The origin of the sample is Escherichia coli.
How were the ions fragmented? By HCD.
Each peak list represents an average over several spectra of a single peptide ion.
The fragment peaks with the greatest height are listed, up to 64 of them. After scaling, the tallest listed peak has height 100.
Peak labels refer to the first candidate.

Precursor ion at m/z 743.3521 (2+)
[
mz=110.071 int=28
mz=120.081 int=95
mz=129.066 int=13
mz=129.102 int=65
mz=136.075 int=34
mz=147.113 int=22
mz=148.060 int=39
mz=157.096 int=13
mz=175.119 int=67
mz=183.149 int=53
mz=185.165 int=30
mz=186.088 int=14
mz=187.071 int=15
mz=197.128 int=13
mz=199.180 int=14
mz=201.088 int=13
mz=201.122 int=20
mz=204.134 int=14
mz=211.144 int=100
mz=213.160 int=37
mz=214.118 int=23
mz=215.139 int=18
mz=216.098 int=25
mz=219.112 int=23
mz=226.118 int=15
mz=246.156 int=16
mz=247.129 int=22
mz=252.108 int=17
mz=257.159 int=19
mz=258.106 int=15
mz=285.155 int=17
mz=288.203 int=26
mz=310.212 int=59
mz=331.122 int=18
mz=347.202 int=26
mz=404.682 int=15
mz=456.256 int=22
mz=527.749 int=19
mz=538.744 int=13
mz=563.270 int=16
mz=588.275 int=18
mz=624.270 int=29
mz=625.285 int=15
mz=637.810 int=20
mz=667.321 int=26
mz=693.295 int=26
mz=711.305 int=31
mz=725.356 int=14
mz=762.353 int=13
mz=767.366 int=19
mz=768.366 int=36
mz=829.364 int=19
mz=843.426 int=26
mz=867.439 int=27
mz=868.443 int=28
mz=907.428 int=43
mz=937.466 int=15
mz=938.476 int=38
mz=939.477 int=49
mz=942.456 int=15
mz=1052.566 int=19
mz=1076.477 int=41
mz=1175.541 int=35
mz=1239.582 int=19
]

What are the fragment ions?
148.06 → y1 +E
247.13 → y2 +V
252.11 → b2 +NH
624.27 → b6
711.31 → b7 +S
404.68 → b8++ +P
907.43 → b9 +V
527.75 → b10++ +F
563.27 → b11++ +A
1239.58 → b13 +GG
693.30 → b7-H2O
186.09 → int(AGG)
214.12 → int(GGV)
285.16 → int(AGGV)
110.07 → imm(H)
120.08 → imm(F)

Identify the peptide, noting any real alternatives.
{"NHDTGVSPVFAGGVE": "secure"}

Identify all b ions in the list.
b2, b6, b7, b8, b9, b10, b11 and b13.

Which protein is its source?
Outer membrane protein A (ompA, P0A910), residues 135 to 149.

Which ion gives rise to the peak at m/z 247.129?
The ion y2 accounts for m/z 247.129: the last 2 residues (VE), charge 1+.